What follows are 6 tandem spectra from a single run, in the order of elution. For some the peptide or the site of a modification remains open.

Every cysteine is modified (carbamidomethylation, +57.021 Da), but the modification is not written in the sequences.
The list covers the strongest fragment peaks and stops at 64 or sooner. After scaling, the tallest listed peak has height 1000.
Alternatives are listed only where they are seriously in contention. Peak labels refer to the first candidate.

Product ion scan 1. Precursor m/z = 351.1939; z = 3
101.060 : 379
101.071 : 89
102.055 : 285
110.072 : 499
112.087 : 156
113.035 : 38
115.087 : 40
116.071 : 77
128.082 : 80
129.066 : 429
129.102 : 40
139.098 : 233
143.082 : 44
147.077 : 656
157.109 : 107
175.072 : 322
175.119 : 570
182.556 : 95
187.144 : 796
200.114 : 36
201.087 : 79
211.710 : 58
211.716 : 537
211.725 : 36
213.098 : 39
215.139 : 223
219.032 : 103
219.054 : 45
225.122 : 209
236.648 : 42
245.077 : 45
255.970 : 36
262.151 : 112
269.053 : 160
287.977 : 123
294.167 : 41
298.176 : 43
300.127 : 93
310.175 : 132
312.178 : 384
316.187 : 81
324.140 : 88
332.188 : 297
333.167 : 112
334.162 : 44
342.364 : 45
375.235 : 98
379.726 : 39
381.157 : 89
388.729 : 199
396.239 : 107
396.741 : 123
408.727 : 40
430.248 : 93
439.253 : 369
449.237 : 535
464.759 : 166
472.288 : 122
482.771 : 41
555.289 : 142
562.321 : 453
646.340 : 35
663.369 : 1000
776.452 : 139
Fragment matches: y5 663.369, int TL-CO 187.144, a2 147.077, y1 175.119, y3 449.237, imm. H 110.072, y4 562.321, y2 312.178, y7 2+ 439.253, b2 175.072, y5 2+ 332.188, int TL 215.139, y3 2+ 225.122, y6 2+ 388.729, imm. R-NH3 112.087, y6 776.452, y1-H2O 157.109, y7-H2O 2+ 430.248, int TLT 316.187, int TLT-H2O 298.176, y8 2+ 482.771, y2-H2O 294.167, y6-H2O 2+ 379.726, y5-NH3 646.340
Putative peptide: SSTLTLHHR, secure, 99%
Elemental formula: C44H74N16O14
Precursor error: +2.7 ppm
Share of listed intensity explained: 61%
Protein match: Zinc finger protein with KRAB and SCAN domains 1 (ZKSCAN1, P17029)
Protein's organism: Homo sapiens

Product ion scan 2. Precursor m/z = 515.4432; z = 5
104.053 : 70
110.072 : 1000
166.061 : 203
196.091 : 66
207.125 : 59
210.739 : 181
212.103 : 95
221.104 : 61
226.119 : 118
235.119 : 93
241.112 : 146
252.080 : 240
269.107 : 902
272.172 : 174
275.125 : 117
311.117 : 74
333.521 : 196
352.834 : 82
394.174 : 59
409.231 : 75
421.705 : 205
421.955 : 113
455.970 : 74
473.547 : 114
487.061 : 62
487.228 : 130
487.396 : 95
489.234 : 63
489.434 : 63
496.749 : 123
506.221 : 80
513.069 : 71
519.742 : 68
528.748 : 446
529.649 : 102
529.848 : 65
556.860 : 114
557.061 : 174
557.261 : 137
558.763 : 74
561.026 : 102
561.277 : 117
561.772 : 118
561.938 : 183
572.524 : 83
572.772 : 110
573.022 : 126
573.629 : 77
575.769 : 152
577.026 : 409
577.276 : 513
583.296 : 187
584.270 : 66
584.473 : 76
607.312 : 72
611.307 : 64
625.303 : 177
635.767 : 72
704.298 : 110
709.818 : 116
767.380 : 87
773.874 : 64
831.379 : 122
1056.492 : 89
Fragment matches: imm. H 110.072, b2 269.107, y9 2+ 528.748, y5 583.296, y16 3+ 625.303, y2 272.172, a2 241.112, y9-CH4SO 2+ 496.749, y7 831.379, b12 2+ 709.818, b12 3+ 473.547, y9 1056.492, y7-CH4SO 767.380, y9 3+ 352.834, y3 409.231, imm. M 104.053, y9-H2O 2+ 519.742, y21 5+ isotope 489.434, y21 5+ 489.234
Putative peptide: MHPNYGHGHHIHVPQTM(+15.99)SSHPR, probable, 90%
Elemental formula: C110H161N39O30S2
Precursor error: +3.2 ppm
Share of listed intensity explained: 42%
Protein match: E3 ubiquitin-protein ligase Arkadia (RNF111, Q6ZNA4)
Protein's organism: Homo sapiens

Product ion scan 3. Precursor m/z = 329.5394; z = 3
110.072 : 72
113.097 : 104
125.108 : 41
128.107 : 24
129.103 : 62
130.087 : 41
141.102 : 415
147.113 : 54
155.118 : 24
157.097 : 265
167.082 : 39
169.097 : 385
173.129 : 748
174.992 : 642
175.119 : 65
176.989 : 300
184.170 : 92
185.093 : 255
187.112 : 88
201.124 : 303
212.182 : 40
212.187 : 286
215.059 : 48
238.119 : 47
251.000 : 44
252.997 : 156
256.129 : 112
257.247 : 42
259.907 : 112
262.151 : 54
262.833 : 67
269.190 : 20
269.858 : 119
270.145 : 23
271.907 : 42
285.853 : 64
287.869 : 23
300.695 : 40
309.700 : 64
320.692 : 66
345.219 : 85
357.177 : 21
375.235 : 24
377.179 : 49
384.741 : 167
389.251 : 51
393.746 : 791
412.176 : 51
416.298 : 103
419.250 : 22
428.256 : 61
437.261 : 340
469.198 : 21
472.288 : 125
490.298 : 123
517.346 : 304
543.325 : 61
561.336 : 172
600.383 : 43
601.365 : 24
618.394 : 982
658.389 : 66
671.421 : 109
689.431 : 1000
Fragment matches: y6 689.431, y5 618.394, y7 2+ 393.746, a2 173.129, int PA-CO 141.102, int PA 169.097, y8 2+ 437.261, y4 517.346, b2 201.124, int SP-CO 157.097, int SP 185.093, y7-H2O 2+ 384.741, int TTLR 472.288, int SPA 256.129, y6-H2O 671.421, y3 416.298, y6 2+ 345.219, y7 3+ 262.833, y5 2+ 309.700, y1-H2O 129.103, y8-H2O 2+ 428.256, y1 147.113, int SPA-H2O 238.119, y5-H2O 600.383, y1-NH3 130.087, y5-H2O 2+ 300.695, int SP-H2O 167.082, y5-NH3 601.365, int PAT 270.145, int SPAT 357.177
Putative peptide: ISPATTLRK, secure, 99%
Elemental formula: C43H79N13O13
Precursor error: +4.4 ppm
Share of listed intensity explained: 69%
Protein match: AT-rich interactive domain-containing protein 3B (ARID3B, Q8IVW6)
Protein's organism: Homo sapiens

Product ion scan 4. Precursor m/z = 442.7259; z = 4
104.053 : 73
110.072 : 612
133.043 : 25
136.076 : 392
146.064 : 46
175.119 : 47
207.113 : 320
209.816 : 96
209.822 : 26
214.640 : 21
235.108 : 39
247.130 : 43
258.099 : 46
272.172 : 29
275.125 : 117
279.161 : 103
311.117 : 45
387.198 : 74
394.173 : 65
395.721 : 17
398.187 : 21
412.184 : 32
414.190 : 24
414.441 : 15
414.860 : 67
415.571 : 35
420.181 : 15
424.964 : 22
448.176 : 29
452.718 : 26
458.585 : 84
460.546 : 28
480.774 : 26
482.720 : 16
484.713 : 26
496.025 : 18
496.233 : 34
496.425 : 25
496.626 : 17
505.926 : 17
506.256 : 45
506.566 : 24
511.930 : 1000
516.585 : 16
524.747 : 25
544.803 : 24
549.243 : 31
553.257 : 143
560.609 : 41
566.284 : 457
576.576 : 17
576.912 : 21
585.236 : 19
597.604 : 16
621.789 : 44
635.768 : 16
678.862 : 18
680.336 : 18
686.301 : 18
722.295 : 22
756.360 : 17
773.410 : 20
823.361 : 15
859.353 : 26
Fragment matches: y12 3+ 511.930, y13 3+ 566.284, imm. Y 136.076, a2 207.113, y11 3+ 458.585, imm. M 104.053, y1 175.119, b2 235.108, y10 3+ 415.571, y8 2+ 480.774, imm. C(cam) 133.043, y9 2+ 544.803, y13 4+ 424.964, y6-NH3 773.410, y11-NH3 2+ 678.862, y6 2+ 395.721
Putative peptide: AYCERQGLSMRQIR, secure, 99%
Elemental formula: C72H122N26O22S2
Precursor error: +4.3 ppm
Share of listed intensity explained: 53%

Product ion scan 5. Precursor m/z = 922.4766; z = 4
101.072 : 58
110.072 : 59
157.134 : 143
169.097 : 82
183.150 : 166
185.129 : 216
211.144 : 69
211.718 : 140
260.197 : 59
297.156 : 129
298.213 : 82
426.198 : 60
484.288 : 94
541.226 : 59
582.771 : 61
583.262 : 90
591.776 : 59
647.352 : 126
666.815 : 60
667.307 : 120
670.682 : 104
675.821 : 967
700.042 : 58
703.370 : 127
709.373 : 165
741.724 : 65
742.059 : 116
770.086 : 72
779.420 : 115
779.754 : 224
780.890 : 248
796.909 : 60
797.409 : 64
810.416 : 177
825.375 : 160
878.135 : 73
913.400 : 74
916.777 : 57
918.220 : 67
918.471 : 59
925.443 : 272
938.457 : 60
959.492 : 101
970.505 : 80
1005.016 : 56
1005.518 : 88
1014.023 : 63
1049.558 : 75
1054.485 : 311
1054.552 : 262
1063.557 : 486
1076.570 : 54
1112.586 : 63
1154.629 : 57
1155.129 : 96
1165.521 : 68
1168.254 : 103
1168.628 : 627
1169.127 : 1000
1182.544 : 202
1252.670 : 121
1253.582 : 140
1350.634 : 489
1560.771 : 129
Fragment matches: b20 2+ isotope 1169.127, y11 2+ 675.821, b20 2+ 1168.628, y11 1350.634, b18 2+ 1063.557, y8 1054.485, y7 925.443, b18-H2O 2+ 1054.552, y13 2+ 780.890, b20 3+ isotope 779.754, b2 185.129, y9 1182.544, y6 810.416, int PL-CO 183.150, b18 3+ 709.373, a2 157.134, y10 1253.582, y13 1560.771, int PAQ 297.156, y5 647.352, b22 2+ 1252.670, y11-NH3 2+ 667.307, b19 3+ isotope 742.059, b20 3+ 779.420, b25 3+ 959.492, y4 484.288, y9-NH3 2+ 583.262, b17-NH3 2+ 1005.518, int PA 169.097, b3 298.213, b16 2+ 970.505, b23 3+ 878.135, int PL 211.144, y9-NH3 1165.521, b19 3+ 741.724, b13 2+ isotope 797.409, b17 2+ 1014.023, y9-H2O 2+ 582.771, b13 2+ 796.909, int PAQE 426.198, y11-H2O 2+ 666.815, y9 2+ 591.776, imm. H 110.072, y2 260.197, int PAQED 541.226, imm. Q 101.072, b17-H2O 2+ 1005.016
Putative peptide: LALEQQQWLHAHHPLHSVPLPAQEDYYSHLK via the M+1 peak, probable, 90%
Elemental formula: C170H249N47O46
Share of listed intensity explained: 86%
Protein match: Atrophin-1 (ATN1, P54259)
Protein's organism: Homo sapiens

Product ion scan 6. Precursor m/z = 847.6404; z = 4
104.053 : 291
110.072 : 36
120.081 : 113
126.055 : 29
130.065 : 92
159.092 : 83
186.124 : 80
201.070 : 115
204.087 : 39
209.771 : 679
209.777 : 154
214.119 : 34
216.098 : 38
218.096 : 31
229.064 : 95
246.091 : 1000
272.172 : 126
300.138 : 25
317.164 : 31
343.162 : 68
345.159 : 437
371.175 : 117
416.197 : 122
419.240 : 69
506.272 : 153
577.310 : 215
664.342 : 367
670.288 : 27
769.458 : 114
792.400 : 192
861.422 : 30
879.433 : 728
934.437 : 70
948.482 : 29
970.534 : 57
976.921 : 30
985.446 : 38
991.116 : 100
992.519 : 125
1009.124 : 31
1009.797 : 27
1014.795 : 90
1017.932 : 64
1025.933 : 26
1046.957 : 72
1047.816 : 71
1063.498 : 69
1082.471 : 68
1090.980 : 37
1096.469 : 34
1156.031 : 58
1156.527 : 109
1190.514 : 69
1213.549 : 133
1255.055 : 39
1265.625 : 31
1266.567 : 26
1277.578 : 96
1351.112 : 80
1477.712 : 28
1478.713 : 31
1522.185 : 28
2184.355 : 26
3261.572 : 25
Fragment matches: b2 246.091, y8 879.433, b3 345.159, y6 664.342, imm. M 104.053, y5 577.310, y7 792.400, y4 506.272, y22 2+ 1213.549, y2 272.172, y9 992.519, b4 416.197, imm. F 120.081, y21 2+ isotope 1156.527, y23 2+ 1277.578, b2-NH3 229.064, imm. W 159.092, int NV-CO 186.124, y24 2+ 1351.112, y3 419.240, int VAGD 343.162, y21 2+ 1156.031, b23 2+ 1255.055, int SQ 216.098, imm. H 110.072, int NV 214.119, b21-H2O 2+ 1096.469, y13 isotope 1478.713, a3 317.164, a2 218.096, y11 1265.625, y8-H2O 861.422, y13 1477.712, y28 2+ 1522.185, b7-NH3 670.288
Putative peptide: MNVAGDVFQN(+0.98)GESATHHNPDSWISQSASFPR, uncertain, 50% / MNVAGDVFQNGESATHHN(+0.98)PDSWISQSASFPR, uncertain, 45%
Protein match: Zinc finger MYM-type protein 2 (ZMYM2, Q9UBW7)
Protein's organism: Homo sapiens

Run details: Sample species: Homo sapiens. The sample: strain: U2OS; material: cells; extract: SUMO-modified peptides enriched; method: Q Exactive HF, fractionated; fraction: fraction 6. enzyme=trypsin. How were the ions fragmented? By HCD.